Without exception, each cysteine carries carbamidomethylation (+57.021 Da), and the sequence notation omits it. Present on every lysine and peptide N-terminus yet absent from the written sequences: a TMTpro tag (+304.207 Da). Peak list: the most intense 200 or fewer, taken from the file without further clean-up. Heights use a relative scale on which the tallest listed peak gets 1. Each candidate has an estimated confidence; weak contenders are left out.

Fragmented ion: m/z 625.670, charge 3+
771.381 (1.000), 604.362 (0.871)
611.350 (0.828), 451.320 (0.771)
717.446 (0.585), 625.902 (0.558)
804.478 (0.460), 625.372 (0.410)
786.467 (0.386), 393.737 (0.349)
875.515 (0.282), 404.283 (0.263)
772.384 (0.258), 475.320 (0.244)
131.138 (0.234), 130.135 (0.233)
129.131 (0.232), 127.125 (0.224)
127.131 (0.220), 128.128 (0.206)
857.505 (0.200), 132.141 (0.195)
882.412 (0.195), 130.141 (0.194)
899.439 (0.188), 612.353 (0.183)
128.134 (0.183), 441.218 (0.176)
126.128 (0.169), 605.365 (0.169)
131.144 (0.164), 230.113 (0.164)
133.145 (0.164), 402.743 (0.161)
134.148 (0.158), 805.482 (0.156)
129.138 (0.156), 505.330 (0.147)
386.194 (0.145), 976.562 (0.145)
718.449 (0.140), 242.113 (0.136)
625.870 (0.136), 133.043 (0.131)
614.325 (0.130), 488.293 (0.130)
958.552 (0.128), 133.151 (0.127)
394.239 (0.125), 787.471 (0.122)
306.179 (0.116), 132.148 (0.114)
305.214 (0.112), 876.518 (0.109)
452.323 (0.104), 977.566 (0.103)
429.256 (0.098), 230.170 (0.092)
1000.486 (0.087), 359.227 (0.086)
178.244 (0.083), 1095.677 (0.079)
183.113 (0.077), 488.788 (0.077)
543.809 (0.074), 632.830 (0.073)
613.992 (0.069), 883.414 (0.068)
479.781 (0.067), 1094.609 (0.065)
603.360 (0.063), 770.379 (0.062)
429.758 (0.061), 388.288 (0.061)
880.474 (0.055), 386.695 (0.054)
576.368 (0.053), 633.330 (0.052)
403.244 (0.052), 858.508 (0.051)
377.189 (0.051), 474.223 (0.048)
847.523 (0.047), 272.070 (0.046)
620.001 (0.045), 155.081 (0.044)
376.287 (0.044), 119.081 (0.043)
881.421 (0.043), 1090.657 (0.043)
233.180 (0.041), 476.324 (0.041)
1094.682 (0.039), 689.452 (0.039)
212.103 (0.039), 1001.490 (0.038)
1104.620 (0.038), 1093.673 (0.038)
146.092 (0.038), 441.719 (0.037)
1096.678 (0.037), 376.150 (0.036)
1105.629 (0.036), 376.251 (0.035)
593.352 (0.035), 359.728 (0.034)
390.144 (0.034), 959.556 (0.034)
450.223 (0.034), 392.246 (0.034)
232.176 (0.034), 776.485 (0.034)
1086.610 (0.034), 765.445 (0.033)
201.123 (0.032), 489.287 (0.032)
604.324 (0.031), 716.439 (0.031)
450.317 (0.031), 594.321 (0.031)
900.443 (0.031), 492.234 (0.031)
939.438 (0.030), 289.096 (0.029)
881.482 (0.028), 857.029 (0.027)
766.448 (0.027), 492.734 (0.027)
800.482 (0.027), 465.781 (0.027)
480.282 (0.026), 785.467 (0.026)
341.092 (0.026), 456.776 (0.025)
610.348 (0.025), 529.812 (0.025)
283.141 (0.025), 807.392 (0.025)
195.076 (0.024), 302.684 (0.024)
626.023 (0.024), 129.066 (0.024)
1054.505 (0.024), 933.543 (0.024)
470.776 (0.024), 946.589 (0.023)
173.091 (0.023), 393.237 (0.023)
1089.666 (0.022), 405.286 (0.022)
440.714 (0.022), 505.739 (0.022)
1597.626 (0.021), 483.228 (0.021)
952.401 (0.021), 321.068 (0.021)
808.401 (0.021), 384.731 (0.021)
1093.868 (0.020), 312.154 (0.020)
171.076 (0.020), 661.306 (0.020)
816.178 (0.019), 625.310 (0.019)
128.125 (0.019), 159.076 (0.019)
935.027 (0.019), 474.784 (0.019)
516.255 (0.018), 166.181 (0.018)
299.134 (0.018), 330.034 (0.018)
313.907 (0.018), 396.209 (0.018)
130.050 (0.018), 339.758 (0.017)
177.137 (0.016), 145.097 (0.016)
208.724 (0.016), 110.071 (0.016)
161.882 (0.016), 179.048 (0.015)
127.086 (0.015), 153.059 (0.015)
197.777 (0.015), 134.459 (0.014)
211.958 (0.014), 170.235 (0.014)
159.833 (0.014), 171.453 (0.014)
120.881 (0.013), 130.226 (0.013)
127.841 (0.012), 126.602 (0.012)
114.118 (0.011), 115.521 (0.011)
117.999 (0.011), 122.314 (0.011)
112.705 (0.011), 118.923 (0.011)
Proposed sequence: VAELSATQCCK
Confidence in the match: high
Monoisotopic mass: 1873.9887 Da
Bonds covered: 10 of 10
Source protein: DDB1- and CUL4-associated factor 8 (DCAF8, Q5TAQ9)
Position in protein: 264-274
Protein's organism: Homo sapiens
Marked peaks:
* 126.128 = reporter
* 127.125 = reporter
* 127.131 = reporter
* 128.125 = reporter
* 128.128 = reporter
* 128.134 = reporter
* 129.131 = reporter
* 129.138 = reporter
* 130.135 = reporter
* 130.141 = reporter
* 131.138 = reporter
* 131.144 = reporter
* 132.141 = reporter
* 132.148 = reporter
* 133.043 = Imm-C(cam)
* 133.145 = reporter
* 133.151 = reporter
* 134.148 = reporter
* 145.097 = int(AT-CO)
* 155.081 = int(AT-H2O)
* 159.076 = int(SA)
* 173.091 = int(AT)
* 183.113 = int(LS-H2O)
* 201.123 = int(LS)
* 212.103 = int(TQ-H2O)
* 230.113 = int(TQ)
* 289.096 = int(QC)
* 305.214 = cleaved tag
* 306.179 = y2++
* 321.068 = int(CC)
* 376.287 = a1
* 386.194 = y3++
* 386.695 = y3++ isotope
* 390.144 = int(TQC)
* 404.283 = b1
* 405.286 = b1 isotope
* 450.223 = y4++
* 451.320 = y1
* 452.323 = y1 isotope
* 475.320 = b2
* 476.324 = b2 isotope
* 492.234 = y5-NH3++
* 492.734 = y5-NH3++ isotope
* 576.368 = a3
* 594.321 = y2-NH3
* 604.362 = b3
* 605.365 = b3 isotope
* 611.350 = y2
* 612.353 = y2 isotope
* 620.001 = precursor-NH3+++
* 689.452 = a4
* 717.446 = b4
* 718.449 = b4 isotope
* 771.381 = y3
* 772.384 = y3 isotope
* 776.485 = a5
* 786.467 = b5-H2O
* 787.471 = b5-H2O isotope
* 804.478 = b5
* 805.482 = b5 isotope
* 847.523 = a6
* 857.505 = b6-H2O
* 858.508 = b6-H2O isotope
* 875.515 = b6
* 876.518 = b6 isotope
* 882.412 = y4-NH3
* 883.414 = y4-NH3 isotope
* 899.439 = y4
* 900.443 = y4 isotope
* 958.552 = b7-H2O
* 959.556 = b7-H2O isotope
* 976.562 = b7
* 977.566 = b7 isotope
* 1000.486 = y5
* 1001.490 = y5 isotope
* 1054.505 = y6-NH3
* 1086.610 = b8-H2O
* 1104.620 = b8
* 1105.629 = b8 isotope

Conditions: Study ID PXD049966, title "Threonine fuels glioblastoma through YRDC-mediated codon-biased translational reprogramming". The sample under study is from Homo sapiens. Recorded for this sample: strain: GSC456; material: glioblastoma stem cells; health: glioblastoma; fraction: 04. Digested with trypsin. Spectra from Orbitrap Fusion Lumos, fragmentation method HCD.